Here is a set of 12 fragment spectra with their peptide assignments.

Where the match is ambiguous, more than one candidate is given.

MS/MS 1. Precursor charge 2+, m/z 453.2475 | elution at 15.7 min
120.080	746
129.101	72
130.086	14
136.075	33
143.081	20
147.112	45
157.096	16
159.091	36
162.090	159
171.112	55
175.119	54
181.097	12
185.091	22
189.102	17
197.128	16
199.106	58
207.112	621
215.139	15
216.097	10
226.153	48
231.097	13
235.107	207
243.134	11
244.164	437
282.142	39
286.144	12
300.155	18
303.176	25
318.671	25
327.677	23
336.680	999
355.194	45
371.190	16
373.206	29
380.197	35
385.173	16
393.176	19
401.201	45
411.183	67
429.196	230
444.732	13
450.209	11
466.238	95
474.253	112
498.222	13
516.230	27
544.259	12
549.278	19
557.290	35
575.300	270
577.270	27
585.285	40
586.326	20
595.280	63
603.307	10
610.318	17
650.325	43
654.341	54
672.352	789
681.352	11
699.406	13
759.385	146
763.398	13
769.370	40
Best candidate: AALTVM[+15.9949]QR - 90%
Explained intensity: 4%
Identified fragments: 175.119 [y1], 650.325 [y5], 373.206 [y6-H2O^2], 303.176 [y2], 143.081 [b2], 586.326 [y5-CH4SO], 549.278 [y4], 444.732 [parent-NH3^2], 763.398 [y6], 699.406 [y6-CH4SO], 286.144 [y2-NH3], 450.209 [y3], 603.307 [b6]

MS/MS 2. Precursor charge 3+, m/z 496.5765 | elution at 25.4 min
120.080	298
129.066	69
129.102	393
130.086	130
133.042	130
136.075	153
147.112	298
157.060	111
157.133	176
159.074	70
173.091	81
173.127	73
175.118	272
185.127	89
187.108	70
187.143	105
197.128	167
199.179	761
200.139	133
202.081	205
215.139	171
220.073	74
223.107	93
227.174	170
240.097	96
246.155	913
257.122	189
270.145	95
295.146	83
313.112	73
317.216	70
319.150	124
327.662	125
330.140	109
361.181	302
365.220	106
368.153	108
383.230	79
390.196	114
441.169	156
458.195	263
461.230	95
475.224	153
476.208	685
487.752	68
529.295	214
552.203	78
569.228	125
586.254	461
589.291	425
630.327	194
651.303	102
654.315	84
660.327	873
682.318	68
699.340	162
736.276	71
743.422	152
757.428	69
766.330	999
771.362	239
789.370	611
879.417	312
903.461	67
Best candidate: SNQQQIEALDDAR - 99%
Explained intensity: 48%
Identified fragments: 246.155 [y2], 660.327 [y6], 476.208 [y4], 789.370 [y7], 586.254 [b5], 589.291 [y5], 361.181 [y3], 175.118 [y1], 458.195 [b4], 771.362 [y7-H2O], 202.081 [b2], 257.122 [int QQ], 157.133 [int AL-CO], 699.340 [b6], 441.169 [b4-NH3], 569.228 [b5-NH3], 330.140 [b3], 185.127 [int AL], 295.146 [y5^2], 313.112 [b3-NH3], 682.318 [b6-NH3]

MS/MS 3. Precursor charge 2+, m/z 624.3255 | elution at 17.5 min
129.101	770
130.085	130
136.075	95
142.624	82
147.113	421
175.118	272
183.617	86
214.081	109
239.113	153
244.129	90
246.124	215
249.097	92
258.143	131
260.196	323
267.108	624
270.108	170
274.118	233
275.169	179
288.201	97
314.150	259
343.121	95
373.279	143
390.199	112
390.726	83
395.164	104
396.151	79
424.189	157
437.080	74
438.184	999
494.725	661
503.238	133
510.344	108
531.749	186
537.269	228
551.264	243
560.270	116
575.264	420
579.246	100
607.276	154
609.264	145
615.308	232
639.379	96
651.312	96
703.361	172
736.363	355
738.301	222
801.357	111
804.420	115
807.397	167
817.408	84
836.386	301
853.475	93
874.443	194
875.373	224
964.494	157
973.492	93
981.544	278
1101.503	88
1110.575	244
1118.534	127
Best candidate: HEQVDEHLLK - 99%
Explained intensity: 52%
Identified fragments: 438.184 [b7^2], 129.101 [y1-H2O], 494.725 [b8^2], 267.108 [b2], 147.113 [y1], 260.196 [y2], 981.544 [y8], 1110.575 [y9], 551.264 [b9^2], 615.308 [parent-H2O^2], 875.373 [b7], 738.301 [b6], 964.494 [y8-NH3], 239.113 [a2], 609.264 [b5], 373.279 [y3], 130.085 [y1-NH3], 510.344 [y4], 395.164 [b3], 639.379 [y5], 853.475 [y7], 249.097 [b2-H2O]

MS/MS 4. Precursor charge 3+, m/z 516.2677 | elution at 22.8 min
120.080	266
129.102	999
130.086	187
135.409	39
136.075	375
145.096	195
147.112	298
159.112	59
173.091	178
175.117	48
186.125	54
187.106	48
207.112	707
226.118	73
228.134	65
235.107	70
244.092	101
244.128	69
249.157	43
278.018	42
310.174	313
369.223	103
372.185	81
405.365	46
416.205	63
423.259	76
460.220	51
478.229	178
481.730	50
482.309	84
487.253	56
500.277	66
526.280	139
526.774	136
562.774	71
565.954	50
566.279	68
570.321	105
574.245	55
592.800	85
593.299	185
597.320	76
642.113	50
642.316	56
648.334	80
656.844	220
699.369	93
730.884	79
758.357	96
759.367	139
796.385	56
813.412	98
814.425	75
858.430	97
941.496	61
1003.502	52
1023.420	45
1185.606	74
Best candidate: SFKDQKNEFIYK - 99%
Explained intensity: 68%
Identified fragments: 129.102 [y1-H2O], 207.112 [a2], 136.075 [Y immonium], 310.174 [y2], 147.112 [y1], 120.080 [F immonium], 656.844 [y10^2], 130.086 [y1-NH3], 478.229 [b4], 526.280 [y8-H2O^2], 526.774 [y8-NH3^2], 570.321 [y4], 244.092 [int DQ], 813.412 [y6], 699.369 [y5], 592.800 [y9^2], 372.185 [int KDQ], 648.334 [y10-NH3^2], 423.259 [y3], 562.774 [b9^2], 235.107 [b2], 244.128 [int KD], 416.205 [b7-NH3^2], 941.496 [y7], 796.385 [y6-NH3], 487.253 [y11^3], 460.220 [b4-H2O]

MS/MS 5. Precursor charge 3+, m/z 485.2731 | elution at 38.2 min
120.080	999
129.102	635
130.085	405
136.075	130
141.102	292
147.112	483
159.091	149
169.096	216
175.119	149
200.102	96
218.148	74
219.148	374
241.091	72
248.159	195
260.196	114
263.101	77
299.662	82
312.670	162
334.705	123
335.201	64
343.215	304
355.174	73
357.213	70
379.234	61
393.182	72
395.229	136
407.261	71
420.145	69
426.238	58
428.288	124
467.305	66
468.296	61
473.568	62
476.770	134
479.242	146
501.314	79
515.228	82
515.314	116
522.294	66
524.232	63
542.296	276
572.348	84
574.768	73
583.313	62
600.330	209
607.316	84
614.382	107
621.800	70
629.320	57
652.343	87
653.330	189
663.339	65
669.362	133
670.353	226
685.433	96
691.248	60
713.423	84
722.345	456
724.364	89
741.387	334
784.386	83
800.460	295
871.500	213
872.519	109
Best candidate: KKVDELAQFFTK - 99%
Explained intensity: 44%
Identified fragments: 120.080 [F immonium], 129.102 [b2^2], 147.112 [y1], 130.085 [y1-NH3], 741.387 [y6], 542.296 [y4], 670.353 [y5], 600.330 [b5], 248.159 [y2], 653.330 [y5-NH3], 395.229 [y3], 200.102 [int AQ], 724.364 [y6-NH3], 652.343 [y5-H2O], 713.423 [b6], 357.213 [b6^2], 583.313 [b5-NH3]

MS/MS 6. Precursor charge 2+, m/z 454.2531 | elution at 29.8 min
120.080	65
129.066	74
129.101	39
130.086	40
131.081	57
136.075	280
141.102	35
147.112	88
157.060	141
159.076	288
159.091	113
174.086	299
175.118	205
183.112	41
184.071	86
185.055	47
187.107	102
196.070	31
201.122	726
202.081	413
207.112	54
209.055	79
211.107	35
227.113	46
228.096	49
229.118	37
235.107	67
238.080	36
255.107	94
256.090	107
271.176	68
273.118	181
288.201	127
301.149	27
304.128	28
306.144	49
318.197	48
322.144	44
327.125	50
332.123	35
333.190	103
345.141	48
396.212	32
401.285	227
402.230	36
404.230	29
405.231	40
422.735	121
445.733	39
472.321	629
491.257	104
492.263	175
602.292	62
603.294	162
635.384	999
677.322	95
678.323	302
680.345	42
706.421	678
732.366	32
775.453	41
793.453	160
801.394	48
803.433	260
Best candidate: NSAYAILR - 99%
Explained intensity: 59%
Identified fragments: 635.384 [y5], 706.421 [y6], 472.321 [y4], 202.081 [b2], 174.086 [a2], 159.076 [int SA], 136.075 [Y immonium], 401.285 [y3], 175.118 [y1], 273.118 [b3], 793.453 [y7], 288.201 [y2], 256.090 [b3-NH3], 255.107 [b3-H2O], 184.071 [b2-H2O], 271.176 [y2-NH3], 235.107 [int AY], 602.292 [b6-H2O], 131.081 [int SA-CO], 207.112 [int AY-CO], 306.144 [int AYA], 318.197 [y5^2], 185.055 [b2-NH3], 445.733 [parent-NH3^2]

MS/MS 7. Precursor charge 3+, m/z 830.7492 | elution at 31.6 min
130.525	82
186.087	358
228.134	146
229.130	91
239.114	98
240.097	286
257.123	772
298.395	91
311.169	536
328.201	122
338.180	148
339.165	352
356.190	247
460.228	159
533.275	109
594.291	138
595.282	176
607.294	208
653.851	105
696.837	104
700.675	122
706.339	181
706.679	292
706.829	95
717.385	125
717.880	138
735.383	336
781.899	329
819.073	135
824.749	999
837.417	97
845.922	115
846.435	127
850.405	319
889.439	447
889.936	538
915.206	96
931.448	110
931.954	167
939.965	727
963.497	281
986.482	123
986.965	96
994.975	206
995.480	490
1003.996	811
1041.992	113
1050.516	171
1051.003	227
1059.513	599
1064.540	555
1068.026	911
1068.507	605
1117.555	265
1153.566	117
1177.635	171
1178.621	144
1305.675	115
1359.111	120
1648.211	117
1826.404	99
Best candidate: QGAVQQTSQEQQLTLDKFNNGR - 99%
Explained intensity: 74%
Identified fragments: 824.749 [parent-H2O^3], 1068.026 [y18^2], 1003.996 [y17^2], 257.123 [b3], 939.965 [y16^2], 1059.513 [y18-NH3^2], 1064.540 [y9], 889.936 [y15^2 iso1], 995.480 [y17-NH3^2], 889.439 [y15^2], 186.087 [b2], 339.165 [b4-NH3], 735.383 [y6], 781.899 [y13^2], 850.405 [y7], 240.097 [b3-NH3], 963.497 [y8], 1117.555 [y19^2], 356.190 [b4], 607.294 [y5], 994.975 [y17-H2O^2], 595.282 [b6-NH3], 1177.635 [y10], 931.954 [y16-NH3^2 iso1], 460.228 [y4], 338.180 [b4-H2O], 228.134 [int VQ], 594.291 [b6-H2O], 717.385 [y12^2], 845.922 [y14^2], 1305.675 [y11], 931.448 [y16-NH3^2], 239.114 [b3-H2O], 837.417 [y14-NH3^2], 229.130 [a3]

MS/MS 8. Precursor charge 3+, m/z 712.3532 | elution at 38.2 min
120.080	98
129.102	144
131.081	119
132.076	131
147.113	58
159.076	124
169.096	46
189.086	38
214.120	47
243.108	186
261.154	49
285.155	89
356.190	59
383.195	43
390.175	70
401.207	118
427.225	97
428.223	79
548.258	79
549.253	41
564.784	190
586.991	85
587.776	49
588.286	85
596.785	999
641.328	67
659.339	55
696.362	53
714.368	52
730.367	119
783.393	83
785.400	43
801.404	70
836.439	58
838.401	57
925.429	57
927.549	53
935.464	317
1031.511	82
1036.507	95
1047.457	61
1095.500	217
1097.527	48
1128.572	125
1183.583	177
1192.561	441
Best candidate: SASTVAAAAAAAPPGVDM[+15.9949]ATFNK - 90%
Explained intensity: 60%
Identified fragments: 596.785 [y11^2], 1192.561 [y11], 1095.500 [y10], 564.784 [y11-CH4SO^2], 129.102 [y1-H2O], 159.076 [b2], 131.081 [y2^2], 730.367 [b9], 120.080 [F immonium], 285.155 [int AAAA], 783.393 [b10-H2O], 1031.511 [y10-CH4SO], 548.258 [y10^2], 801.404 [b10], 641.328 [b8-H2O], 147.113 [y1], 659.339 [b8], 261.154 [y2], 587.776 [y11-H2O^2], 214.120 [int AAA], 169.096 [int AP], 189.086 [int ST]

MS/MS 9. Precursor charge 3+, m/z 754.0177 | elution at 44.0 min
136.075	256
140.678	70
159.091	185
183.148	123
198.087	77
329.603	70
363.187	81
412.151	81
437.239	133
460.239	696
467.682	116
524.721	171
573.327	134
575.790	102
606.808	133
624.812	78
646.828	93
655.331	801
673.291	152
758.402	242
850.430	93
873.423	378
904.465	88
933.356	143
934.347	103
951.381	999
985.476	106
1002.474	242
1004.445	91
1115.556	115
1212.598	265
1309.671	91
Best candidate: SPWSNTYDPPLEDGQLPSEK - 99%
Explained intensity: 81%
Identified fragments: 951.381 [b8], 655.331 [y12^2], 460.239 [y4], 873.423 [y8], 1212.598 [y11], 136.075 [Y immonium], 758.402 [y7], 1002.474 [y9], 159.091 [W immonium], 673.291 [b6], 933.356 [b8-H2O], 573.327 [y5], 437.239 [int PPLE], 606.808 [y11^2], 1115.556 [y10], 934.347 [b8-NH3], 646.828 [y12-NH3^2], 1309.671 [y12], 363.187 [y3]

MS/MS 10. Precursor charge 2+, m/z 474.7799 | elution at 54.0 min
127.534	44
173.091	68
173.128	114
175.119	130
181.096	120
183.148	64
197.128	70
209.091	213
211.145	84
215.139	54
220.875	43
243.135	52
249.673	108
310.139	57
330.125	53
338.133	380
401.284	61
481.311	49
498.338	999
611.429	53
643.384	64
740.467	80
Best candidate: [-17.0265]-QPELPLIR - 99%
Explained intensity: 85%
Identified fragments: 498.338 [y4], 338.133 [b3], 209.091 [b2], 175.119 [y1], 181.096 [a2], 249.673 [y4^2], 211.145 [int LP], 740.467 [y6], 183.148 [int LP-CO], 401.284 [y3], 310.139 [a3], 215.139 [int EL-CO], 611.429 [y5], 243.135 [int EL], 481.311 [y4-NH3]

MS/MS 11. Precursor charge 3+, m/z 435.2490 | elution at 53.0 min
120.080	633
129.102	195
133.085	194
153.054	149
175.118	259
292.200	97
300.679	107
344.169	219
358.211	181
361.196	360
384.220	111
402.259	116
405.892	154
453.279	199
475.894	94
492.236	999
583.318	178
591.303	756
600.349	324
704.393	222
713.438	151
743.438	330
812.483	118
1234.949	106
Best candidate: NKPLFLVMWR - 99%
Explained intensity: 73%
Identified fragments: 492.236 [y3], 591.303 [y4], 120.080 [F immonium], 361.196 [y2], 600.349 [b5], 175.118 [y1], 704.393 [y5], 344.169 [y2-NH3], 453.279 [b4], 358.211 [int PLF], 583.318 [b5-NH3], 713.438 [b6], 300.679 [b5^2]

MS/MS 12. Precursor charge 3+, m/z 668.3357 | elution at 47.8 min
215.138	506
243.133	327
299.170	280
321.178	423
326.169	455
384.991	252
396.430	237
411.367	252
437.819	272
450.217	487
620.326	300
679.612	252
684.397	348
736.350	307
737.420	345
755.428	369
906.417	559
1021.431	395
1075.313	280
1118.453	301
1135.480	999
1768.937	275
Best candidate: LETILNAINDGNDAVESSK - 99%
Explained intensity: 74%
Identified fragments: 1135.480 [y11], 906.417 [y9], 215.138 [a2], 450.217 [y4], 326.169 [b3-H2O], 321.178 [y3], 1021.431 [y10], 755.428 [b7], 684.397 [b6], 737.420 [b7-H2O], 243.133 [b2], 1118.453 [y11-NH3], 620.326 [y6], 299.170 [int LNA]

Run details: Organism(s): Caenorhabditis elegans. The sample: material: embryos; treatment: heat stress (26 °C); extract: GFP-Trap immunoprecipitation. Enzyme used for proteolysis: trypsin. MS instrument: Orbitrap Exploris 480 | fragmentation: HCD.